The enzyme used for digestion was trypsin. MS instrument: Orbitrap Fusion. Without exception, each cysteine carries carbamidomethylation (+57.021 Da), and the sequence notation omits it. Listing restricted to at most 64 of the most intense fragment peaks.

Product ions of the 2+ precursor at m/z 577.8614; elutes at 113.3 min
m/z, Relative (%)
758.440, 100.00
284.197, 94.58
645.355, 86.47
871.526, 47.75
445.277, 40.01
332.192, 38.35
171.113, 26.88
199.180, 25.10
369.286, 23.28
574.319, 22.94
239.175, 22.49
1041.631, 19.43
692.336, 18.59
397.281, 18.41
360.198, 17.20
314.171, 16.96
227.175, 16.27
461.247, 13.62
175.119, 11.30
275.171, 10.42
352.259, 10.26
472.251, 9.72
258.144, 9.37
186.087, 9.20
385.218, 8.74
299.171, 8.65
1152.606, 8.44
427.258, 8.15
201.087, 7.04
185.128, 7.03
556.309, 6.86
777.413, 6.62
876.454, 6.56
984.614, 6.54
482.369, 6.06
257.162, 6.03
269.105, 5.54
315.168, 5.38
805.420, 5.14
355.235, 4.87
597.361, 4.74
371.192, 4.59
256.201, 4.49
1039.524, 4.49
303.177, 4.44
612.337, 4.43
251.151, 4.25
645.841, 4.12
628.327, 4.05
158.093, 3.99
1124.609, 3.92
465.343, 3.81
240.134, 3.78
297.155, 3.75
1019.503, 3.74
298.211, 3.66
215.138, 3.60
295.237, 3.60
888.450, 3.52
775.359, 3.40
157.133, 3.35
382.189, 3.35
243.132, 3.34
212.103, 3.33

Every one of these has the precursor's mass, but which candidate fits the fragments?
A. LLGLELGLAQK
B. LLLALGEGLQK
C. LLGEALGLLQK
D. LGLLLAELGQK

(D)
In terms of matched b and y ions, the counts are 7 for A, 5 for B, 6 for C and 12 for D.

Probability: 99%
Interpreted peaks: 275.171 = y2+; 332.192 = y3+; 445.277 = y4+; 574.319 = y5+; 645.355 = y6+; 758.440 = y7+; 871.526 = y8+; 984.614 = y9+; 1041.631 = y10+; 171.113 = b2+; 284.197 = b3+; 397.281 = b4+; 257.162 = y2-H2O+; 258.144 = y2-NH3+; 315.168 = y3-NH3+; 556.309 = y5-H2O+; 628.327 = y6-NH3+; 427.258 = y8-H2O++; 256.201 = a3+; 369.286 = a4+; 157.133 = internal LA-CO; 158.093 = internal GQ-CO; 185.128 = internal LA; 186.087 = internal GQ; 199.180 = internal LL-CO; 201.087 = internal AE; 215.138 = internal EL-CO; 227.175 = internal LL; 243.132 = internal EL; 298.211 = internal LLA; 299.171 = internal LGQ; 314.171 = internal LAE; 371.192 = internal AELG